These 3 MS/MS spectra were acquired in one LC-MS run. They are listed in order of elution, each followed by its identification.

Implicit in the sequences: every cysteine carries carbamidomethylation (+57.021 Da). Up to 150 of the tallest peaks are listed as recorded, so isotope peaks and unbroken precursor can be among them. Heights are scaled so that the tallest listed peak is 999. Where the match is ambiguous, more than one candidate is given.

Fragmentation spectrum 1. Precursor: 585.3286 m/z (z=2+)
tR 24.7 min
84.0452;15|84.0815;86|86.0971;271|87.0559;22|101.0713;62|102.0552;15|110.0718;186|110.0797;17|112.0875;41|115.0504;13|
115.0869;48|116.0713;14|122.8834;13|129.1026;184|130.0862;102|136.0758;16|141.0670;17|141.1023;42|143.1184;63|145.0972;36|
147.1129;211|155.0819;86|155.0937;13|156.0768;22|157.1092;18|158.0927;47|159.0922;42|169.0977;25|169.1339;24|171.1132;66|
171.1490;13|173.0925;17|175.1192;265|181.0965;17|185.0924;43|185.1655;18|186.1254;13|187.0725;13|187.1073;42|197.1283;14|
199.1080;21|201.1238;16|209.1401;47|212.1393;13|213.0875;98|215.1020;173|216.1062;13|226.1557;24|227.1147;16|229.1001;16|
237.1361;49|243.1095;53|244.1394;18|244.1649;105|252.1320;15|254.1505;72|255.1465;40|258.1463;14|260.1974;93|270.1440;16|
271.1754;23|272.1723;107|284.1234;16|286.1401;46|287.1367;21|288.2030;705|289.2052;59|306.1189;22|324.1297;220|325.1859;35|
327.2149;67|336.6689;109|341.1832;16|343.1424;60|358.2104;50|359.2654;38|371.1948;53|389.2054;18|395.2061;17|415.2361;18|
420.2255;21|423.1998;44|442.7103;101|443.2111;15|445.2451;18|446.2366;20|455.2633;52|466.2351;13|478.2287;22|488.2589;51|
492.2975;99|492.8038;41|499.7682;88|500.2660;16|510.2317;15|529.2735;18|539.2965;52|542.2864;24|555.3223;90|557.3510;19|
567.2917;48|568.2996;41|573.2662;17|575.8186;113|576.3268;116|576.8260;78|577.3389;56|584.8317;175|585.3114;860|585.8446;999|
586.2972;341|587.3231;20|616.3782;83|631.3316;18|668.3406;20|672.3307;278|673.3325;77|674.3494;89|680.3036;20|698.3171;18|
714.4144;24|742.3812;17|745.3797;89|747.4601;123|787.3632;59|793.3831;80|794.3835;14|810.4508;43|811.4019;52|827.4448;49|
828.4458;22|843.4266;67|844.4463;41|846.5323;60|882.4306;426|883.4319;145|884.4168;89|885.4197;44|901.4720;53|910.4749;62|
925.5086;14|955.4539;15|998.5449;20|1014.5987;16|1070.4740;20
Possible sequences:
#1 ADHVSSTIVIK, probability 0.99
Molecular formula: C51H88N14O17 | Precursor neutral mass: 1168.643 Da
Peak assignments: [(84.08, "K-NH3 immonium"), (86.10, "L/I immonium"), (110.07, "H immonium"), (129.10, "y1-H2O"), (130.09, "y1-NH3"), (147.11, "y1"), (187.07, "b2"), (260.20, "y2"), (306.12, "b3-H2O"), (324.13, "b3"), (359.27, "y3"), (389.21, "internal SSTI"), (395.21, "a4"), (423.20, "b4"), (492.30, "y9^2"), (492.80, "y9^2 13C"), (510.23, "b5"), (576.33, "precursor-H2O^2"), (576.83, "precursor-H2O^2 13C"), (680.30, "b7-H2O"), (698.32, "b7"), (747.46, "y7"), (793.38, "b8-H2O"), (794.38, "b8-H2O 13C"), (811.40, "b8"), (846.53, "y8"), (910.47, "b9")]
Further peaks fit a co-eluting peptide: AVRPDEVDLR [z=2] - b2 171.11, y1 175.12, y2 288.20, b3 327.21, b5 539.30, b6 668.34, y7 843.43, b8 882.43

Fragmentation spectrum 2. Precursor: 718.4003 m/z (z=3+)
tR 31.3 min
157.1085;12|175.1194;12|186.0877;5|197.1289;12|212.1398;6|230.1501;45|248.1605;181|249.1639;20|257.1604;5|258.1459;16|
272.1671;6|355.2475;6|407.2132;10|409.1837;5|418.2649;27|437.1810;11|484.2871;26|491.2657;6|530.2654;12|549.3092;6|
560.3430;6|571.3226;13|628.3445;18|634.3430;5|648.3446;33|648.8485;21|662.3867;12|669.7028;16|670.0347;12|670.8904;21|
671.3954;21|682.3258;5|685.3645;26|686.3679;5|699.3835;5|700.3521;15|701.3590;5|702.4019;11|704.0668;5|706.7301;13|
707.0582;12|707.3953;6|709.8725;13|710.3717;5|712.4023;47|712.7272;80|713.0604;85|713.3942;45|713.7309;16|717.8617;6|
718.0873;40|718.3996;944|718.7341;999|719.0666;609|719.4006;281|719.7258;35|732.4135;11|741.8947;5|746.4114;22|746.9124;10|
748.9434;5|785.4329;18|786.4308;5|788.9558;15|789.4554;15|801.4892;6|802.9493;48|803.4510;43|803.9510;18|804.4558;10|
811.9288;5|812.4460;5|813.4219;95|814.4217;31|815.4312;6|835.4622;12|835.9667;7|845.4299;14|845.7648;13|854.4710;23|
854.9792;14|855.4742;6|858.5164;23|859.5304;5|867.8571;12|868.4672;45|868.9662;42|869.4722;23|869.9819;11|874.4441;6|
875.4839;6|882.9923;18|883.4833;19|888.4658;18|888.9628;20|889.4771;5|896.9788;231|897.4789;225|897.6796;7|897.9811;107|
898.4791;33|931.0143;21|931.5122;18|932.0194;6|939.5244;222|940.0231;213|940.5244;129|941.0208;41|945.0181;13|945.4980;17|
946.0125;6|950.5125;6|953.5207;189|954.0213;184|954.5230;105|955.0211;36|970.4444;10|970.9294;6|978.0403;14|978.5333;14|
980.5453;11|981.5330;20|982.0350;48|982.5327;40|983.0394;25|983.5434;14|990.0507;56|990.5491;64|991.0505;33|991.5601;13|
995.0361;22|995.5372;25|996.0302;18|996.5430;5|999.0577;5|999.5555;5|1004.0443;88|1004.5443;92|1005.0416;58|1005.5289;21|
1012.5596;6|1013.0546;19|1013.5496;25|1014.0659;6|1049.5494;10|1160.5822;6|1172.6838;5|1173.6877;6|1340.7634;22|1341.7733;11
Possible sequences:
#1 RVVESGGQPASARPVLMGITK, probability 0.99
Molecular formula: C92H161N29O28S | Precursor neutral mass: 2152.179 Da
Peak assignments: [(186.09, "internal GQ"), (197.13, "internal PV"), (230.15, "y2-H2O"), (248.16, "y2"), (249.16, "y2 13C"), (355.25, "b3"), (407.21, "b8^2"), (418.26, "y4"), (484.29, "b4"), (491.27, "b10^2"), (549.31, "y5"), (571.32, "b5"), (628.34, "b6"), (648.34, "b13^2"), (648.85, "b13^2 13C"), (662.39, "y6"), (670.89, "y13^2"), (671.40, "y13^2 13C"), (685.36, "b7"), (686.37, "b7 13C"), (712.40, "precursor-H2O^3"), (712.73, "precursor-NH3^3"), (713.06, "precursor-NH3^3 13C"), (713.39, "precursor-NH3^3 13C2"), (713.73, "precursor-NH3^3 13C3"), (718.40, "precursor^3"), (718.73, "precursor^3 13C"), (719.07, "precursor^3 13C2"), (719.40, "precursor^3 13C3"), (746.41, "b15^2"), (746.91, "b15^2 13C"), (785.43, "a8"), (786.43, "a8 13C"), (802.95, "b16^2"), (803.45, "b16^2 13C"), (803.95, "b16^2 13C2"), (804.46, "b16^2 13C3"), (813.42, "b8"), (814.42, "b8 13C"), (815.43, "b8 13C2"), (835.46, "y17^2"), (835.97, "y17^2 13C"), (858.52, "y8"), (868.47, "b17^2"), (868.97, "b17^2 13C"), (869.47, "b17^2 13C2"), (888.47, "b18-NH3^2"), (888.96, "b18-NH3^2 13C"), (896.98, "b18^2"), (897.48, "b18^2 13C"), (897.98, "b18^2 13C2"), (898.48, "b18^2 13C3"), (945.02, "b19-NH3^2"), (953.52, "b19^2"), (954.02, "b19^2 13C"), (954.52, "b19^2 13C2"), (955.02, "b19^2 13C3"), (990.05, "y20-H2O^2"), (990.55, "y20-H2O^2 13C"), (991.05, "y20-H2O^2 13C2"), (991.56, "y20-H2O^2 13C3"), (995.04, "b20-H2O^2"), (995.54, "b20-H2O^2 13C"), (996.03, "b20-H2O^2 13C2"), (999.06, "y20^2"), (999.56, "y20^2 13C"), (1004.04, "b20^2"), (1004.54, "b20^2 13C"), (1005.04, "b20^2 13C2"), (1172.68, "y11"), (1173.69, "y11 13C"), (1340.76, "y13"), (1341.77, "y13 13C")]

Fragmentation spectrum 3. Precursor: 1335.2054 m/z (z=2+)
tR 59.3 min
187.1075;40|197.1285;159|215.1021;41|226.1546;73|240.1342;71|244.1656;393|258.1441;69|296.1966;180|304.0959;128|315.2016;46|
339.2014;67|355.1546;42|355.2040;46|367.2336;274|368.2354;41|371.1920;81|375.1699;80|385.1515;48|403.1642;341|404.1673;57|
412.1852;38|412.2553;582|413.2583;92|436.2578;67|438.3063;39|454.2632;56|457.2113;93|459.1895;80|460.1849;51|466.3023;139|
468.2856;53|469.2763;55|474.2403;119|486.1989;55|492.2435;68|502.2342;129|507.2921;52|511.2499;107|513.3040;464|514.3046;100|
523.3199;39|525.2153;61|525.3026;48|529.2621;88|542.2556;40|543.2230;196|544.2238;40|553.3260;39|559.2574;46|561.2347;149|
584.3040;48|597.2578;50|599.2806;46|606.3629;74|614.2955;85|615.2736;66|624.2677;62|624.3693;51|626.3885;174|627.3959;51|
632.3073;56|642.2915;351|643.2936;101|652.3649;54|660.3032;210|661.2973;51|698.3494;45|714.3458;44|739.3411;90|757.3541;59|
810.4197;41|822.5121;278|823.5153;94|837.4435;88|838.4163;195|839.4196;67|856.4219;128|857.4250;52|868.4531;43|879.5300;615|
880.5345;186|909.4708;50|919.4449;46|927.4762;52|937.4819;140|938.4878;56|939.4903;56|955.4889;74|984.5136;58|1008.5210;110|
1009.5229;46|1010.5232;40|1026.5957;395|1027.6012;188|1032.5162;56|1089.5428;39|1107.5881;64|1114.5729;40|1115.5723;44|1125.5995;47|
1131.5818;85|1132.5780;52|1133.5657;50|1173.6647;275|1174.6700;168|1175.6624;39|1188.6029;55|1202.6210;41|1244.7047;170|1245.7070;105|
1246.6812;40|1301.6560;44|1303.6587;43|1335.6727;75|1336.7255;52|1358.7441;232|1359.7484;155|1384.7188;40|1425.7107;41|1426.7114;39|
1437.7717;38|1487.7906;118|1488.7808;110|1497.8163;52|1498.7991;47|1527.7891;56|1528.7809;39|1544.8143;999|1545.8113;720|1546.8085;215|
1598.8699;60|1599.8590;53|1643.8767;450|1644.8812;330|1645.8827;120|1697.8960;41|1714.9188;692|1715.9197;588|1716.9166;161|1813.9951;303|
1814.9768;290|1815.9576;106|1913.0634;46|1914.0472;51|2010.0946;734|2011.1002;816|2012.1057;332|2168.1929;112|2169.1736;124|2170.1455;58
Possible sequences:
#1 VGMDVGTPVVAVGENAFFGPVITPAPK, probability 0.99
Molecular formula: C123H193N29O35S | Precursor neutral mass: 2668.396 Da
Peak assignments: [(187.11, "internal DV-CO"), (197.13, "internal PV"), (215.10, "internal DV"), (226.15, "y2-H2O"), (240.13, "internal VGT-H2O"), (244.17, "y2"), (258.14, "internal VGT"), (296.20, "internal PVV"), (304.10, "internal GMD"), (315.20, "y3"), (367.23, "internal PVVA"), (368.24, "internal PVVA 13C"), (375.17, "a4"), (385.15, "b4-H2O"), (403.16, "b4"), (404.17, "b4 13C"), (412.26, "y4"), (413.26, "y4 13C"), (466.30, "internal PVVAV"), (474.24, "a5"), (502.23, "b5"), (513.30, "y5"), (514.30, "y5 13C"), (559.26, "b6"), (626.39, "y6"), (627.40, "y6 13C"), (632.31, "a7"), (642.29, "b7-H2O"), (643.29, "b7-H2O 13C"), (660.30, "b7"), (739.34, "b8-H2O"), (757.35, "b8"), (822.51, "y8"), (823.52, "y8 13C"), (838.42, "b9-H2O"), (839.42, "b9-H2O 13C"), (856.42, "b9"), (857.43, "b9 13C"), (879.53, "y9"), (880.53, "y9 13C"), (937.48, "b10-H2O"), (938.49, "b10-H2O 13C"), (939.49, "b10-H2O 13C2"), (955.49, "b10"), (1008.52, "b11-H2O"), (1009.52, "b11-H2O 13C"), (1010.52, "b11-H2O 13C2"), (1026.60, "y10"), (1027.60, "y10 13C"), (1107.59, "b12-H2O"), (1125.60, "b12"), (1173.66, "y11"), (1174.67, "y11 13C"), (1244.70, "y12"), (1245.71, "y12 13C"), (1358.74, "y13"), (1359.75, "y13 13C"), (1425.71, "b15"), (1426.71, "b15 13C"), (1487.79, "y14"), (1527.79, "y15-NH3"), (1528.78, "y15-NH3 13C"), (1544.81, "y15"), (1545.81, "y15 13C"), (1546.81, "y15 13C2"), (1643.88, "y16"), (1644.88, "y16 13C"), (1645.88, "y16 13C2"), (1697.90, "y17-NH3"), (1714.92, "y17"), (1715.92, "y17 13C"), (1716.92, "y17 13C2"), (1814.00, "y18"), (1913.06, "y19"), (2010.09, "y20"), (2011.10, "y20 13C"), (2012.11, "y20 13C2"), (2168.19, "y22")]

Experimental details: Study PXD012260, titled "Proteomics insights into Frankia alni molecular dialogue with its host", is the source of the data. Source organism: Frankia alni ACN14a. Sample details: strain: ACN14a. Enzyme: trypsin. MS/MS acquired on Q Exactive.